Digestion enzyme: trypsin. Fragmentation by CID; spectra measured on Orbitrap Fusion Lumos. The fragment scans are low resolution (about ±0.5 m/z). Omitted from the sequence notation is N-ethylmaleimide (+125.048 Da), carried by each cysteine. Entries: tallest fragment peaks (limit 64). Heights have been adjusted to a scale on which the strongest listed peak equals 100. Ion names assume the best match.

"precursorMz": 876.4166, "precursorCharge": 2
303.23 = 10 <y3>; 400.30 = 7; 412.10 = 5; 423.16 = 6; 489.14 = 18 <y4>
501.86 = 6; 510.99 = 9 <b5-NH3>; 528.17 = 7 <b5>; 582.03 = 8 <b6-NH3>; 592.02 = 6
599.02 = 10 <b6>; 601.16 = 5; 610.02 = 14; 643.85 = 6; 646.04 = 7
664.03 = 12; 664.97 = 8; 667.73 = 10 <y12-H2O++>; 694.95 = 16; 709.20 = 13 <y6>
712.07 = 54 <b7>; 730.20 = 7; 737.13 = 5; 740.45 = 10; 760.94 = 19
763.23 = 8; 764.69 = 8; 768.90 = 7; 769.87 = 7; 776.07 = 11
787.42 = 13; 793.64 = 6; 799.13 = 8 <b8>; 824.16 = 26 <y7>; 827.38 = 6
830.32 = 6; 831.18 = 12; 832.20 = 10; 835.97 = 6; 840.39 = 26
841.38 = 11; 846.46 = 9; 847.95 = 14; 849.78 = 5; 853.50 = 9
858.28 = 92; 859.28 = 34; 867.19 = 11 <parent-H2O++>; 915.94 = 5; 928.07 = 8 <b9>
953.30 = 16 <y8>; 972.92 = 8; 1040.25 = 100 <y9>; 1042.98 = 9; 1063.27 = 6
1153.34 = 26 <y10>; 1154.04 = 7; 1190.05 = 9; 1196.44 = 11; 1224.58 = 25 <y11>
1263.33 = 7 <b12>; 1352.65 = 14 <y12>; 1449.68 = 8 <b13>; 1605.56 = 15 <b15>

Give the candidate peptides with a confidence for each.
AEAQQAISEDGYWGVK
Reliability: 99%
Competing matches: none found

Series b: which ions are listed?
b5, b6, b7, b8, b9, b12, b13 and b15.

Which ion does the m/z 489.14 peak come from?
At m/z 489.14 the ion is y4, which denotes the last 4 residues (WGVK), charge 1+.

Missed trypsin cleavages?
None were missed.